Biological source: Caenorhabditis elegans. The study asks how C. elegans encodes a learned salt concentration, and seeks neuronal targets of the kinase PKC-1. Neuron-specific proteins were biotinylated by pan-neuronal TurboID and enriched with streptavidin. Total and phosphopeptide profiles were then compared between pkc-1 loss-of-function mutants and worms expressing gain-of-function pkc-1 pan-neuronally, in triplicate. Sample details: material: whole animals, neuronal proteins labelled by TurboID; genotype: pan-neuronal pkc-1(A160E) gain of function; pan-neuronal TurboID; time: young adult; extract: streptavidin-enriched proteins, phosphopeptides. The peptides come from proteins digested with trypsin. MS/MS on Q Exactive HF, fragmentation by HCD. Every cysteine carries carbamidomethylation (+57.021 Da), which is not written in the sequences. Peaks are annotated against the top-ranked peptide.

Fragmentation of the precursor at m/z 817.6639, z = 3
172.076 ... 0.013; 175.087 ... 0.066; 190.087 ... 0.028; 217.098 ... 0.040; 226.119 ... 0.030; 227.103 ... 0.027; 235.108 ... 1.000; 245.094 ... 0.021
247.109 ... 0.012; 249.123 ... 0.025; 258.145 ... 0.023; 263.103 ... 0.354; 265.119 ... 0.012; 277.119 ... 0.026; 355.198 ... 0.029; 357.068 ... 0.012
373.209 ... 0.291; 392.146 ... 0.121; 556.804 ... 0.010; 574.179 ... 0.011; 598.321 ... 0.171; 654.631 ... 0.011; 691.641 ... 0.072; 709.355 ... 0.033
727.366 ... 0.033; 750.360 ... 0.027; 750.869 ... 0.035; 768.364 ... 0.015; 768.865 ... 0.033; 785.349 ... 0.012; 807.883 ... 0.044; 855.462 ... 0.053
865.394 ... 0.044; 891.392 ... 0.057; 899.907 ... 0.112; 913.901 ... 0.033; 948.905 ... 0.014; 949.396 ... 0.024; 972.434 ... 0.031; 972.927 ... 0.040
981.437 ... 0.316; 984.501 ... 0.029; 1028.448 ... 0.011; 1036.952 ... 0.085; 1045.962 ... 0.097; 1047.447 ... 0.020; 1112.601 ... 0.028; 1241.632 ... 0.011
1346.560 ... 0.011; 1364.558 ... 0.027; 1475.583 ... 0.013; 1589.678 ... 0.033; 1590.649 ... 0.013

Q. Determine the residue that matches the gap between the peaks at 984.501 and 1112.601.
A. The distance between the peaks is 128.100, which fits the residue mass of lysine (K), 128.095.

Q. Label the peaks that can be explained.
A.
373.21 y3 +PEK
598.32 y5 +PQ
727.37 y6 +E
855.46 y7 +K
984.50 y8 +E
1112.60 y9 +K
556.80 y9^2
1241.63 y10 +E
750.36 y12^2 +EE
807.88 y13^2 +D
865.39 y14^2 +D
948.91 y15^2 +S(ph)
263.10 b2 +DF
392.15 b3 +E
258.15 y2-18
355.20 y3-18
709.36 y6-18
899.91 y15-98^2
981.44 y16-98^2
1045.96 y17-98^2
245.09 b2-18
235.11 a2
226.12 int PQ
227.10 int EP
249.12 int FE-28
277.12 int FE
750.87 y12^2 13C

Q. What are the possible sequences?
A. DFEYS(ph)DDEEEKEKEPQPEK (firm)

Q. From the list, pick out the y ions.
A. y3, y5, y6, y7, y8, y9, y10, y12, y13, y14 and y15.